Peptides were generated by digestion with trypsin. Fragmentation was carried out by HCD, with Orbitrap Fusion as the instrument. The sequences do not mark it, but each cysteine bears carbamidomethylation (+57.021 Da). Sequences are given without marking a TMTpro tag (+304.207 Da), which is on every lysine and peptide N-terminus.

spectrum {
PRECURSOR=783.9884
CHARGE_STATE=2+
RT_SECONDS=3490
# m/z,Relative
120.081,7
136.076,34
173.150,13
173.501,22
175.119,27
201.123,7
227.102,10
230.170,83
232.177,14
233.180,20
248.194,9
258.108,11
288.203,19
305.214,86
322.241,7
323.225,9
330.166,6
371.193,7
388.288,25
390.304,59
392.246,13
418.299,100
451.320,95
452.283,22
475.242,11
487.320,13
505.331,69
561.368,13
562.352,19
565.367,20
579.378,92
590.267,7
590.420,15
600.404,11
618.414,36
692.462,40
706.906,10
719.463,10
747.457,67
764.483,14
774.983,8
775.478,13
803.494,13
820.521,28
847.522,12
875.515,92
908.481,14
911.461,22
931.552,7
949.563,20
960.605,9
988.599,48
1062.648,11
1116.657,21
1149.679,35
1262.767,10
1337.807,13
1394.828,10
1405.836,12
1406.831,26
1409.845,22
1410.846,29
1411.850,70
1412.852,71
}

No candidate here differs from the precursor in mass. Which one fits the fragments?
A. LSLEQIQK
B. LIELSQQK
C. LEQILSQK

Best fit: A
Match counts for b and y ions: 14 for A, 6 for B and 6 for C.

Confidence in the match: 99%
Interpreted peaks: 201.123 [int. SL], 258.108 [int. EQ], 305.214 [cleaved tag], 330.166 [int. SLE], 371.193 [int. LEQ], 390.304 [a1], 418.299 [b1], 451.320 [y1], 487.320 [b2-H2O], 505.331 [b2], 561.368 [y2-H2O], 562.352 [y2-NH3], 579.378 [y2], 590.420 [a3], 600.404 [b3-H2O], 618.414 [b3], 692.462 [y3], 719.463 [a4], 747.457 [b4], 774.983 [parent-H2O^2], 775.478 [parent-NH3^2], 803.494 [y4-NH3], 820.521 [y4], 847.522 [a5], 875.515 [b5], 931.552 [y5-H2O], 949.563 [y5], 960.605 [a6], 988.599 [b6], 1062.648 [y6], 1116.657 [b7], 1149.679 [y7]